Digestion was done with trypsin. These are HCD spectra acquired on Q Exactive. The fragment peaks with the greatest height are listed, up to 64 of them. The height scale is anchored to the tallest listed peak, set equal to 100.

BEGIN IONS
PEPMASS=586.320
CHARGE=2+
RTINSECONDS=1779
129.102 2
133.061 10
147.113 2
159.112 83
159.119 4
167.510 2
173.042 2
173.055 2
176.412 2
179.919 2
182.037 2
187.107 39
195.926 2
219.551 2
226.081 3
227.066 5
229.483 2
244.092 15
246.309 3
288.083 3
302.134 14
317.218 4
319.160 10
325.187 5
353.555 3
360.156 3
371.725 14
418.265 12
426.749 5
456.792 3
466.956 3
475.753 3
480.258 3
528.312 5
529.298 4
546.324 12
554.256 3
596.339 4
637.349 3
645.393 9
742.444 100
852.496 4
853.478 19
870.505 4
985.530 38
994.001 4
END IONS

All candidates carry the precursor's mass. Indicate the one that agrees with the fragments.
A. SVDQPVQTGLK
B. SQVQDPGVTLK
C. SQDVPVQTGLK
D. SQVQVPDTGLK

A. Matched b and y ions per candidate: 11 for A, 1 for B, 7 for C and 3 for D.

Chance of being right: 99%
Assigned peaks:
129.102 → y1-H2O
147.113 → y1
159.112 → a2
187.107 → b2
244.092 → internal DQ
302.134 → b3
317.218 → y3
325.187 → internal QPV
371.725 → y7^2
418.265 → y4
426.749 → y8-H2O^2
528.312 → y5-H2O
529.298 → y5-NH3
546.324 → y5
596.339 → internal PVQTGL
645.393 → y6
742.444 → y7
852.496 → y8-H2O
853.478 → y8-NH3
870.505 → y8
985.530 → y9